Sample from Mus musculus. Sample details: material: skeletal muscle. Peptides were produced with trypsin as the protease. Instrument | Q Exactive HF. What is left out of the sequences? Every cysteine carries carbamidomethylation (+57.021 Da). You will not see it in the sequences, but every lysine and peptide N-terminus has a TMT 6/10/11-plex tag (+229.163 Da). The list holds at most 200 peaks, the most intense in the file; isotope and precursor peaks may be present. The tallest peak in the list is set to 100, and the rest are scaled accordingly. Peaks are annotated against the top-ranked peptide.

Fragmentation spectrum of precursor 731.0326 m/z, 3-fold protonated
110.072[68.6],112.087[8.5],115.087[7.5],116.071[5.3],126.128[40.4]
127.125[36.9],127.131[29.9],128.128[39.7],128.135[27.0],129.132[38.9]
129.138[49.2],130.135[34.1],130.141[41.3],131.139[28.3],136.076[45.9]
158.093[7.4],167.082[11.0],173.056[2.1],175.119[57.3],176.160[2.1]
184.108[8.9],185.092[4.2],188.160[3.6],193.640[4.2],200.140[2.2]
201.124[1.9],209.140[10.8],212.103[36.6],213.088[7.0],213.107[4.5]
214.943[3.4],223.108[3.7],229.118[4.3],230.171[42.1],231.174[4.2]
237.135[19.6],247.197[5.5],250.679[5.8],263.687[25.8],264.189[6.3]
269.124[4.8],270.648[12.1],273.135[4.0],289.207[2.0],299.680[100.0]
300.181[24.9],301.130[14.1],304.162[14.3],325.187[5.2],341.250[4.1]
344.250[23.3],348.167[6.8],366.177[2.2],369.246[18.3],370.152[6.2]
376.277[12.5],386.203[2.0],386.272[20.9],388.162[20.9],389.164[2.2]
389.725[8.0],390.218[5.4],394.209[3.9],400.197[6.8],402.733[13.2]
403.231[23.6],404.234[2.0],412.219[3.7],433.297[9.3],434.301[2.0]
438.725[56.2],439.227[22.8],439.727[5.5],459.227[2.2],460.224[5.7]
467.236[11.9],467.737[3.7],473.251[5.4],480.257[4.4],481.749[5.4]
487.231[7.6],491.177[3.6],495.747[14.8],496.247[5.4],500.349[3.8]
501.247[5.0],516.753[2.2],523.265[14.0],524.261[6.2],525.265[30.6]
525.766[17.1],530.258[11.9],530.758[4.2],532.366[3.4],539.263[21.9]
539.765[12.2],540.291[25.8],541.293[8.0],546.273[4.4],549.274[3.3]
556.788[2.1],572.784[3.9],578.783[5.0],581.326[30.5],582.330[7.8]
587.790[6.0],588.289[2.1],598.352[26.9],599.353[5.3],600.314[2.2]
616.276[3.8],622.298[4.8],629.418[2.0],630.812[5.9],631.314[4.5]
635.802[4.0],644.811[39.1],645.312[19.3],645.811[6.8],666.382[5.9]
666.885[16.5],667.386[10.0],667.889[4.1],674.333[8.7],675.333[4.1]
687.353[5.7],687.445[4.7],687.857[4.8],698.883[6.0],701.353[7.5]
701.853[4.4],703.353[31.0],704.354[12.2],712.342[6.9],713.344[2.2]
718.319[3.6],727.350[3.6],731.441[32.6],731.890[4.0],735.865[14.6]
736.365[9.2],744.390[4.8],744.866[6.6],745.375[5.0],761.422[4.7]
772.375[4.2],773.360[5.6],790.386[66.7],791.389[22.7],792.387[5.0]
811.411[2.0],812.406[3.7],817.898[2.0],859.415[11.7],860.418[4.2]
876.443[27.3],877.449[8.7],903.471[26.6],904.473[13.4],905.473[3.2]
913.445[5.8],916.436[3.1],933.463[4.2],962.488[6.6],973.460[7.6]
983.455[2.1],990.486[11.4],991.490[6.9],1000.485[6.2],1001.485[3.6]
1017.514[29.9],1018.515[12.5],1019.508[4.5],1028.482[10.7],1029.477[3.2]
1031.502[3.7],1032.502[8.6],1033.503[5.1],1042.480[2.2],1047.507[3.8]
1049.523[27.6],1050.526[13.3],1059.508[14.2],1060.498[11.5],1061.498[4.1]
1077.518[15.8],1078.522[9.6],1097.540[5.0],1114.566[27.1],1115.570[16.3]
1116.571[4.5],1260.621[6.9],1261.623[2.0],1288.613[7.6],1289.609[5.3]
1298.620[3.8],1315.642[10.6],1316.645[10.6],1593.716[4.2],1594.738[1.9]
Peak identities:
mz,ion
175.119,y1
304.162,y2
403.231,y3
540.291,y4
270.648,y4++
703.353,y5
790.386,y6
903.471,y7
1017.514,y8
1114.566,y9
1315.642,y12
386.272,b1
193.640,b1++
598.352,b3
299.680,b3++
761.422,b4
876.443,b5
438.725,b5++
933.463,b6
467.236,b6++
990.486,b7
495.747,b7++
1077.518,b8
539.263,b8++
587.790,b9++
1288.613,b10
644.811,b10++
701.353,b11++
744.866,b12++
158.093,y1-NH3
386.203,y3-NH3
523.265,y4-NH3
772.375,y6-H2O
773.360,y6-NH3
1000.485,y8-NH3
1097.540,y9-NH3
549.274,y9-NH3++
1298.620,y12-NH3
581.326,b3-NH3
744.390,b4-NH3
859.415,b5-NH3
916.436,b6-NH3
973.460,b7-NH3
487.231,b7-NH3++
1059.508,b8-H2O
1060.498,b8-NH3
530.258,b8-H2O++
578.783,b9-H2O++
635.802,b10-H2O++
735.865,b12-H2O++
905.473,a6
962.488,a7
1049.523,a8
1260.621,a10
167.082,internal SP-H2O
173.056,internal DG
184.108,internal PN-CO
185.092,internal SP
201.124,internal LS
209.140,internal HV-CO
212.103,internal PN
213.088,internal PD
229.118,internal VE
237.135,internal HV
273.135,internal YH-CO
301.130,internal YH
325.187,internal PNL
348.167,internal HVE-H2O
366.177,internal HVE
370.152,internal SYH-H2O
388.162,internal SYH
400.197,internal YHV
412.219,internal SPNL
491.177,internal PDYD
501.247,internal LSYH
712.342,internal PNLSYH
110.072,H immonium
112.087,R-NH3 immonium
136.076,Y immonium
230.171,tag ion
126.128,reporter ion
127.125,reporter ion
127.131,reporter ion
128.128,reporter ion
128.135,reporter ion
129.132,reporter ion
129.138,reporter ion
130.135,reporter ion
130.141,reporter ion
131.139,reporter ion
213.107,internal PN isotope
231.174,tag ion isotope
300.181,b3++ isotope
389.164,internal SYH isotope
404.234,y3 isotope
439.227,b5++ isotope
439.727,b5++ 2nd isotope
467.737,b6++ isotope
496.247,b7++ isotope
530.758,b8-H2O++ isotope
539.765,b8++ isotope
541.293,y4 isotope
582.330,b3-NH3 isotope
588.289,b9++ isotope
599.353,b3 isotope
645.312,b10++ isotope
645.811,b10++ 2nd isotope
701.853,b11++ isotope
704.354,y5 isotope
713.344,internal PNLSYH isotope
736.365,b12-H2O++ isotope
745.375,b12++ isotope
791.389,y6 isotope
792.387,y6 2nd isotope
860.418,b5-NH3 isotope
877.449,b5 isotope
904.473,y7 isotope
991.490,b7 isotope
1001.485,y8-NH3 isotope
1018.515,y8 isotope
1050.526,a8 isotope
1061.498,b8-NH3 isotope
1078.522,b8 isotope
1115.570,y9 isotope
1116.571,y9 2nd isotope
1261.623,a10 isotope
1289.609,b10 isotope
1316.645,y12 isotope
Putative peptide: RPDYDGGSPNLSYHVER
Match probability: 99%
Could also be: -
PTMs: only the fixed ones; Theoretical neutral mass: 2190.0657 Da; Mass error: +4.7 ppm; Intensity explained: 81%; Bonds covered: 15 of 16; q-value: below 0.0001; Source protein: Titin (Ttn, A2ASS6); Protein positions: 19912-19928; Taxon: Mus musculus; Measured neutral mass: 2190.076 Da